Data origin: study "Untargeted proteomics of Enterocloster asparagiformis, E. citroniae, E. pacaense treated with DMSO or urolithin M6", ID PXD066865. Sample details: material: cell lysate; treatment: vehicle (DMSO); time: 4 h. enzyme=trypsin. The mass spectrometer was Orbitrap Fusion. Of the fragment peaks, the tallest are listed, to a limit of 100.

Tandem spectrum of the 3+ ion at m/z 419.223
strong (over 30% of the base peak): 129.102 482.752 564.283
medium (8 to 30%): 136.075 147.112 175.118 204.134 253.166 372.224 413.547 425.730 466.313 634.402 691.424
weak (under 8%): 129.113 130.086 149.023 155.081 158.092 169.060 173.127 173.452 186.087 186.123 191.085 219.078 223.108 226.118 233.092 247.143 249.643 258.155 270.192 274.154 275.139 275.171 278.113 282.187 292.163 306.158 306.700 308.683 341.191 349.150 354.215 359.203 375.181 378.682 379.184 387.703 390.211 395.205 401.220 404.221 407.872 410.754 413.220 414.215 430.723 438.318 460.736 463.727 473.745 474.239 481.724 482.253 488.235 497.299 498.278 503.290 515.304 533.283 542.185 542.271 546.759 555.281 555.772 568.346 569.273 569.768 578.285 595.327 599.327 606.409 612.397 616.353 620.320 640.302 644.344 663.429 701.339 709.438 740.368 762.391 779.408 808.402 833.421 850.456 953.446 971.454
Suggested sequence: KYNAYTPSRR
Estimated probability: 0.99
Modifications: none | Formula: C55H86N18O16 | Share of listed intensity explained: 49% | Observed mass: 1254.647 Da | Residues whose order the peaks leave open: P7-R9
Fragment ions: 564.283 [y_9++] | 482.752 [y_8++] | 413.547 [precursor-NH3+++] | 175.118 [y_1] | 136.075 [immonium Y] | 425.730 [y_7++] | 498.278 [y_4-NH3] | 515.304 [y_4] | 278.113 [internal YN] | 555.281 [y_9-H2O++] | 474.239 [y_8-NH3++] | 258.155 [y_4++] | 599.327 [y_5-NH3] | 349.150 [internal YNA] | 762.391 [y_6-NH3] | 473.745 [y_8-H2O++] | 555.772 [y_9-NH3++] | 390.211 [y_6++] | 158.092 [y_1-NH3] | 249.643 [y_4-NH3++] | 616.353 [y_5] | 401.220 [y_3-NH3] | 833.421 [y_7-NH3] | 186.087 [internal NA] | 129.113 [immonium R] | 274.154 [b_2-H2O] | 413.220 [precursor-H2O+++] | 308.683 [y_5++] | 779.408 [y_6] | 341.191 [internal PSR] | 850.456 [y_7] | 292.163 [b_2] | 640.302 [b_5] | 275.139 [b_2-NH3] | 497.299 [y_4-H2O]
Probably co-isolated: IRPVPAGK (2+, m/z 419.27): 147.112 [y_1] | 204.134 [y_2] | 270.192 [b_2] | 275.171 [y_3] | 372.224 [y_4] | 466.313 [b_4] | 568.346 [y_6] | 634.402 [b_6] | 691.424 [b_7]